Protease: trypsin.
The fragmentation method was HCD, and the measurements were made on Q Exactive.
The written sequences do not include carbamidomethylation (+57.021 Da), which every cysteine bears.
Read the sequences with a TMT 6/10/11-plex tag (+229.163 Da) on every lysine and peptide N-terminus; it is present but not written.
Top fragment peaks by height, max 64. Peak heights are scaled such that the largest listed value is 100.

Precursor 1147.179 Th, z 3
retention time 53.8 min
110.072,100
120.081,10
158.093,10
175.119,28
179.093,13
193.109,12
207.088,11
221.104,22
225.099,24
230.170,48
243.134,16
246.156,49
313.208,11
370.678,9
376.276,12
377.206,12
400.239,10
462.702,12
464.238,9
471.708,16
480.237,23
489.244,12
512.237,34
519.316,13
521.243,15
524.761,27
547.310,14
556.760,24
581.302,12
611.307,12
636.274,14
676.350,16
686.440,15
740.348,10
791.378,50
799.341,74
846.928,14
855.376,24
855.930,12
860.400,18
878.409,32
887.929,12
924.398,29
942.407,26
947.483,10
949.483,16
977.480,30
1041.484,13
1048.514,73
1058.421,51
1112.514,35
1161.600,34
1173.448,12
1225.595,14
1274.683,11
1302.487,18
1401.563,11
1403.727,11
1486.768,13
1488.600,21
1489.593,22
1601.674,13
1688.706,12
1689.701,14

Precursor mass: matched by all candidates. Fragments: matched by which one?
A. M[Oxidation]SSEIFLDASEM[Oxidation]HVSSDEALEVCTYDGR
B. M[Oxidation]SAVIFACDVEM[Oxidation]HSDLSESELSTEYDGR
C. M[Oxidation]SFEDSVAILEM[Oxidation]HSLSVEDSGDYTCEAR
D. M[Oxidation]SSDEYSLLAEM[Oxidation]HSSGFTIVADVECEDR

C

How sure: very strong
Peak identities:
175.12	y1
246.16	y2
636.27	y5
799.34	y6
1058.42	y9
1173.45	y10
1302.49	y11
1401.56	y12
1488.60	y13
1601.67	y14
1688.71	y15
377.21	b1
464.24	b2
611.31	b3
740.35	b4
855.38	b5
942.41	b6
1041.48	b7
1112.51	b8
1225.60	b9
158.09	y1-NH3
400.24	b2-CH4SO
547.31	b3-CH4SO
676.35	b4-CH4SO
791.38	b5-CH4SO
878.41	b6-CH4SO
924.40	b6-H2O
977.48	b7-CH4SO
1048.51	b8-CH4SO
1161.60	b9-CH4SO
1274.68	b10-CH4SO
1403.73	b11-CH4SO
207.09	internal HS-H2O
225.10	internal HS
243.13	internal LE
110.07	imm. H
120.08	imm. F
230.17	tag ion
1489.59	y13 M+1
1689.70	y15 M+1